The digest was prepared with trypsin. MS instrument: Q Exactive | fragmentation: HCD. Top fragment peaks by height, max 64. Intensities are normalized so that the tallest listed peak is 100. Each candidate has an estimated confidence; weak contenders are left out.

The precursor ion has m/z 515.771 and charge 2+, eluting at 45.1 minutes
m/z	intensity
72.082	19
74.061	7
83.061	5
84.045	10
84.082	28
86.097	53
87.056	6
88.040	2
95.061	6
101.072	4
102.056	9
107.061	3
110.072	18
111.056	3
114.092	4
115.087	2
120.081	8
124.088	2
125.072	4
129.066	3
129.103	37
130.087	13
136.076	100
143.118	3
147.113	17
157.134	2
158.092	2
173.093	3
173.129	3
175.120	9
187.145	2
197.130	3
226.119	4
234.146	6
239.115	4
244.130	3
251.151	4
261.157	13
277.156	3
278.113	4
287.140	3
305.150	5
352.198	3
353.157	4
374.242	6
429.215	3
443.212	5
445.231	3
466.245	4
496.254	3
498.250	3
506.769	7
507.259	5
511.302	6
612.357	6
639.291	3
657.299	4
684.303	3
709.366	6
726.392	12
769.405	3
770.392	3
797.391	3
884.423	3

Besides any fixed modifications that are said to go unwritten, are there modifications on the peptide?
Yes. Mods: formylation on the N-terminus.

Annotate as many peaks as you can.
  74.061 immonium T
  84.082 immonium K-NH3
  86.097 immonium L/I
  87.056 immonium N
  110.072 immonium H
  114.092 a1
  129.103 y1-H2O
  130.087 y1-NH3
  136.076 immonium Y
  147.113 y1
  239.115 TH internal
  244.130 y2-NH3
  251.151 HL internal
  261.157 y2
  277.156 a2
  278.113 YN internal
  287.140 b2-H2O
  305.150 b2
  352.198 THL internal
  353.157 NTH internal
  374.242 y3
  445.231 y7²⁺
  466.245 NTHL internal
  506.769 p-H2O²⁺
  507.259 p-NH3²⁺
  511.302 y4
  612.357 y5
  639.291 b5-H2O
  657.299 b5
  709.366 y6-NH3
  726.392 y6
  770.392 b6
  884.423 b7

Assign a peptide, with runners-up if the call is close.
  [Formyl]-LYNTHLNK	0.90

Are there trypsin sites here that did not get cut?
Missed sites: 0.

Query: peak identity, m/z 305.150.
Ion b2 is the peak at m/z 305.150: the first 2 residues (LY), charge 1+.

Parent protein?
Unconventional myosin-Va (MYO5A, Q9Y4I1, Homo sapiens), residues 527 to 534 (other genes whose proteins hold it: 1).

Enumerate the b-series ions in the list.
b2, b5, b6 and b7.